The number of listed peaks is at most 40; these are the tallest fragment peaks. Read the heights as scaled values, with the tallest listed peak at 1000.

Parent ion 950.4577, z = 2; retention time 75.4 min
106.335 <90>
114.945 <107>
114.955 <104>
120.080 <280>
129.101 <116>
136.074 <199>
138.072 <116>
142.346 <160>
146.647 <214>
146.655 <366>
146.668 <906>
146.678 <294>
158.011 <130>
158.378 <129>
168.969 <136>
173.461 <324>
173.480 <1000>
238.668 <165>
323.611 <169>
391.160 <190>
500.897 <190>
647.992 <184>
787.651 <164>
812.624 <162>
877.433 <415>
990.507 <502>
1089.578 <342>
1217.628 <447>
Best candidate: FENYEQVLSQESLTGR
Confidence: 0.90
Monoisotopic mass: 1898.9010 Da
Precursor error: -0.1 ppm
Share of listed intensity explained: 31%
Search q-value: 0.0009
Protein match: NLR family CARD domain-containing protein 3 (H4Q32_028392, A0ABQ8LAQ5)
Residues: 857-872
Protein's organism: Labeo rohita
Annotated peaks: 877.433 is y8+; 990.507 is y9+; 1089.578 is y10+; 1217.628 is y11+; 391.160 is b3+; 120.080 is imm. F; 136.074 is imm. Y

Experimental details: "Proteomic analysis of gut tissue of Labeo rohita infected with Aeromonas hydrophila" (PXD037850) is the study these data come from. Organism: Labeo rohita. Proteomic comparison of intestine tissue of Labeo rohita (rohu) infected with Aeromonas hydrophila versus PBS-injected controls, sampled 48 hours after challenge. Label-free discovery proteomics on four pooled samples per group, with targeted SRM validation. Conditions of this sample: material: intestine tissue; treatment: vehicle (PBS injection); time: 48 hours post infection. Digestion was done with trypsin. Data were collected with HCD fragmentation on Orbitrap Fusion.